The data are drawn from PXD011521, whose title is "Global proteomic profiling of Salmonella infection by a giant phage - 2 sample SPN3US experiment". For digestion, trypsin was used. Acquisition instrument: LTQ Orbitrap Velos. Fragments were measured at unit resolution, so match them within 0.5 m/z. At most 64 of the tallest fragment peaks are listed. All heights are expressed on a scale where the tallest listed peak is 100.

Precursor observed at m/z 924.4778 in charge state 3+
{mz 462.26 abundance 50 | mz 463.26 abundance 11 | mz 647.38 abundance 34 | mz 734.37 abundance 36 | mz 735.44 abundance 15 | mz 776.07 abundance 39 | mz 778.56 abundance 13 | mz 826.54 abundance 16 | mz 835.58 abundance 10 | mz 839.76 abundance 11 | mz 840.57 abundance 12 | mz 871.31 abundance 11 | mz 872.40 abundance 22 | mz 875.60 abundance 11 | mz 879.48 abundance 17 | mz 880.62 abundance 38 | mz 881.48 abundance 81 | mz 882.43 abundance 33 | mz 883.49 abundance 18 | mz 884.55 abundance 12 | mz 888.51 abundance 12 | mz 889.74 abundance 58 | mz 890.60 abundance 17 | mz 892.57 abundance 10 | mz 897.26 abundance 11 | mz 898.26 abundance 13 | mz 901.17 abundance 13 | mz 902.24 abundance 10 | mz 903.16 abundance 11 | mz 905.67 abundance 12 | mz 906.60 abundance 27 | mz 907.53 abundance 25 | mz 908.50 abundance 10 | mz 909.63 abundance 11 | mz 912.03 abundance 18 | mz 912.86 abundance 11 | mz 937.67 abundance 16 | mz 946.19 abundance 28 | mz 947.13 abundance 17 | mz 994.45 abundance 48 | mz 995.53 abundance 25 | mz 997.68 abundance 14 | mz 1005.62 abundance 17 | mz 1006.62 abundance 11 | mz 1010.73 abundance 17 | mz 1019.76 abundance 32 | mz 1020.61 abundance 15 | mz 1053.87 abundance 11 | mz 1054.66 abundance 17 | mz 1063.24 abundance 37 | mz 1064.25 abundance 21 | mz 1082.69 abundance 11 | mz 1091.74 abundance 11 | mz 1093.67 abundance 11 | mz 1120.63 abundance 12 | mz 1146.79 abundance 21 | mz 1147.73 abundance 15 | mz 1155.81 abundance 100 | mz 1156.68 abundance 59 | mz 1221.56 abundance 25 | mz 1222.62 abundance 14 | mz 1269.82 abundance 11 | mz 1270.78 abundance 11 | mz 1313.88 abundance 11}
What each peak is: 462.26 = y4 | 647.38 = y6 +GQ | 734.37 = y7 +S | 881.48 = y8 +F | 994.45 = y9 +I | 1093.67 = y10 +V | 776.07 = y15(2+) | 826.54 = y16(2+) +T | 997.68 = y20(2+) | 778.56 = b7 | 835.58 = b8 +G | 892.57 = b9 +G | 1005.62 = b10 +L | 1120.63 = b11 +D | 889.74 = b18(2+) | 946.19 = b19(2+) +I | 1019.76 = b20(2+) +F | 1063.24 = b21(2+) +S | 1091.74 = b22(2+) +G | 1155.81 = b23(2+) +Q | 1269.82 = b25(2+) +PM | 880.62 = b18-H2O(2+) | 1010.73 = b20-H2O(2+) | 1082.69 = b22-H2O(2+) | 1146.79 = b23-H2O(2+) | 463.26 = y4+i | 735.44 = y7+i | 882.43 = y8+i | 995.53 = y9+i | 1006.62 = b10+i
Candidate sequences:
1) STLLHLLGGLDTPTSGDVIFSGQPMSK (confidence 0.99)
PTMs: none | Monoisotopic mass: 2770.4211 Da | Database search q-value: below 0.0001 | Precursor neutral mass: 2770.412 Da